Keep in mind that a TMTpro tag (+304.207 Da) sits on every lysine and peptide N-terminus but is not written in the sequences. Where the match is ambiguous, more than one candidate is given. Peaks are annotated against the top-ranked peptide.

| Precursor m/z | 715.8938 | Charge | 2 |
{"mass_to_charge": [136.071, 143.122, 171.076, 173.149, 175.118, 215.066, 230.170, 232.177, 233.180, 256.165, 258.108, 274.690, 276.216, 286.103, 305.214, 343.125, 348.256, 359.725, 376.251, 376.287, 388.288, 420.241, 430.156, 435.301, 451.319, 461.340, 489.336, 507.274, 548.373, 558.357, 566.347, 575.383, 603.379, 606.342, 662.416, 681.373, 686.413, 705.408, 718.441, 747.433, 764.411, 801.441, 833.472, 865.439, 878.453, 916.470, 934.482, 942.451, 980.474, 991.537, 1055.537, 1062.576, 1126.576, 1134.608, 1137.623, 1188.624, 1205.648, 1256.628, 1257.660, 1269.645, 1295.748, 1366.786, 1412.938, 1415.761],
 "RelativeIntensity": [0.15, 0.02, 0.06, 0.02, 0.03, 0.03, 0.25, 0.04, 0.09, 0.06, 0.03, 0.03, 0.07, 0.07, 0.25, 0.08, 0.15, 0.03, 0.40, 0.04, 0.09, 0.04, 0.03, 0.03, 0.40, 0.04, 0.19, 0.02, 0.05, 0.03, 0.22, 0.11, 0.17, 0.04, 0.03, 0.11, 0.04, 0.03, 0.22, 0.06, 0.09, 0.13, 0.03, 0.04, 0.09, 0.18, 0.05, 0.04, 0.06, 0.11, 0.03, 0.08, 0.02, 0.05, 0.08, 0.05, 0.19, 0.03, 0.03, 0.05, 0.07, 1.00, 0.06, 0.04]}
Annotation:
- 451.32: y1 +K
- 566.35: y2 +D
- 681.37: y3 +D
- 942.45: y5 +NM(+15.99)
- 1055.54: y6 +L
- 376.25: b1 +A
- 489.34: b2 +L
- 603.38: b3 +N
- 865.44: b5 +M(+15.99)D
- 980.47: b6 +D
- 764.41: y4-64
- 878.45: y5-64
- 991.54: y6-64
- 686.41: b4-64
- 801.44: b5-64
- 916.47: b6-64
- 348.26: a1
- 461.34: a2
- 575.38: a3
- 305.21: whole tag
Matches:
  ALNM(+15.99)DDK | very high
Elemental formula: C48[13C]14H105N11[15N]4O20S; Calculated monoisotopic mass: 1429.7732 Da; Precursor error: -0.1 ppm; From protein: Deoxyribose-phosphate aldolase (Dera, Q91YP3); Protein positions: 86-92; Taxon: Mus musculus

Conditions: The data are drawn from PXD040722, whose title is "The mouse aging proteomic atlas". Sample: Mus musculus. Sample details: strain: C57BL/6J; genotype: wild type; mixed in run: ages 6, 15, 24 and 30 months. enzyme=trypsin. Acquisition was done on Orbitrap Fusion Lumos.